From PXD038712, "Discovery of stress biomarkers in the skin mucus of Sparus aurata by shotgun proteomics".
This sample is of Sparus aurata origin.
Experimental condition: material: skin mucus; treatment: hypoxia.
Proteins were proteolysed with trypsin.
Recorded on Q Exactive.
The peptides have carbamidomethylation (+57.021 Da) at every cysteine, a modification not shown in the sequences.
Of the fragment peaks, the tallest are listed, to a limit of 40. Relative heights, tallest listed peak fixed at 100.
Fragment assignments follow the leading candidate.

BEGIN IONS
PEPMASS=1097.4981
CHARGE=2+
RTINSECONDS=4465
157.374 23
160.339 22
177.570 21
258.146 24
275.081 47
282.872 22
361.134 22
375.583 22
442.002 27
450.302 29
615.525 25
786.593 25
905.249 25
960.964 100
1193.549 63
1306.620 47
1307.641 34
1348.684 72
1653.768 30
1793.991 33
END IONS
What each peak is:
1193.549: y11
1306.620: y12
275.081: b2
258.146: y2-H2O
Candidate: NCPGICSVLGGSHISTYDEK
Estimated probability: 0.60
Competing matches: another sequence or form (0.40)